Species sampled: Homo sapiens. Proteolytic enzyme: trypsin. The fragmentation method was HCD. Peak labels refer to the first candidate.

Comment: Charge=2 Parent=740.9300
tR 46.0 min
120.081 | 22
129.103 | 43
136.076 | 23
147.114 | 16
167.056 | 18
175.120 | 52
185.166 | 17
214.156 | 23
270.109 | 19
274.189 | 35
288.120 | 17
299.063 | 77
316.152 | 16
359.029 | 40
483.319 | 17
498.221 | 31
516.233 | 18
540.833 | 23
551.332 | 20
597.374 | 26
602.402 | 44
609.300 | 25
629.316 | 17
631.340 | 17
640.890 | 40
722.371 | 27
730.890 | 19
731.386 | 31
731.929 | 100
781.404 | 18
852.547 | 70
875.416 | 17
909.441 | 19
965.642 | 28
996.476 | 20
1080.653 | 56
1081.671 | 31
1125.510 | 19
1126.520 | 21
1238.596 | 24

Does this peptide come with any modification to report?
None.

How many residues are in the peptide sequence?
Its length is 13 residues.

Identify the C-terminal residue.
R (arginine).

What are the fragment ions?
{"175.120": "y1", "270.109": "b3-H2O", "288.120": "b3", "316.152": "internal SID", "483.319": "y8++", "498.221": "b5-H2O", "516.233": "b5", "540.833": "y9++", "597.374": "y10++", "602.402": "y5", "629.316": "b6", "640.890": "y11++", "731.929": "p-H2O++", "852.547": "y7", "1080.653": "y9"}

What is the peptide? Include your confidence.
EASIDILHSIVKR - 0.99

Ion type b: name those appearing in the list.
b3, b5 and b6.